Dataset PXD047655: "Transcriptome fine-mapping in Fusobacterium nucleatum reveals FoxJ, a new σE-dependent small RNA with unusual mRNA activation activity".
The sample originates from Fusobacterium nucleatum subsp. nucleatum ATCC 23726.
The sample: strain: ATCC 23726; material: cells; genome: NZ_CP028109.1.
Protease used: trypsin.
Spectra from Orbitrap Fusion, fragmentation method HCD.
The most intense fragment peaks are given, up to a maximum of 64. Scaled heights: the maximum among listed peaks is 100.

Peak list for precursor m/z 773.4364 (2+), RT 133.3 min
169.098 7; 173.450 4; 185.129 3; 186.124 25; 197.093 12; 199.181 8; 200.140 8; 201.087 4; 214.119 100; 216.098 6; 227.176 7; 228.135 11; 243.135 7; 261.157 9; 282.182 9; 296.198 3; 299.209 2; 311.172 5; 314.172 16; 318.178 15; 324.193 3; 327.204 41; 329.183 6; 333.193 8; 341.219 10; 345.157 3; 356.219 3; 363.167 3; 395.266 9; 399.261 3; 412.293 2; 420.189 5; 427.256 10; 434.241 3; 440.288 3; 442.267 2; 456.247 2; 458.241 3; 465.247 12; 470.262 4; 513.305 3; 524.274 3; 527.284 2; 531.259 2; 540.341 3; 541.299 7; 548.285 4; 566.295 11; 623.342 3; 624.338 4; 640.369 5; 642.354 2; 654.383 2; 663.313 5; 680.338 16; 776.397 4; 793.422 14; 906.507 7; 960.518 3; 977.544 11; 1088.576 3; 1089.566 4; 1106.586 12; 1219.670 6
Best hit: VNLLEAIINTFGKN
Probability: 0.99
PTMs: none
Error: +1.3 ppm
Protein: Uncharacterized protein (HMPREF0397_0071, D5RA36)
Measured neutral mass: 1544.858 Da
Residues whose order the peaks leave open: V1-N2, K13-N14
Fragment assignments: 261.157 (y2), 318.178 (y3), 465.247 (y4), 566.295 (y5), 680.338 (y6), 793.422 (y7), 906.507 (y8), 977.544 (y9), 1106.586 (y10), 1219.670 (y11), 214.119 (b2), 327.204 (b3), 440.288 (b4), 640.369 (b6), 548.285 (y5-H2O), 663.313 (y6-NH3), 776.397 (y7-NH3), 960.518 (y9-NH3), 1088.576 (y10-H2O), 1089.566 (y10-NH3), 197.093 (b2-NH3), 623.342 (b6-NH3), 186.124 (a2), 299.209 (a3), 412.293 (a4), 185.129 (internal AI), 199.181 (internal LL-CO), 200.140 (internal NL-CO), 201.087 (internal EA), 216.098 (internal NT), 227.176 (internal LL), 228.135 (internal NL), 243.135 (internal LE), 311.172 (internal INT-H2O), 314.172 (internal LEA), 329.183 (internal INT), 333.193 (internal FGK), 341.219 (internal NLL), 345.157 (internal NTF-H2O), 356.219 (internal LLE), 363.167 (internal NTF), 420.189 (internal NTFG), 427.256 (internal LLEA), 434.241 (internal TFGK), 442.267 (internal IINT), 470.262 (internal NLLE)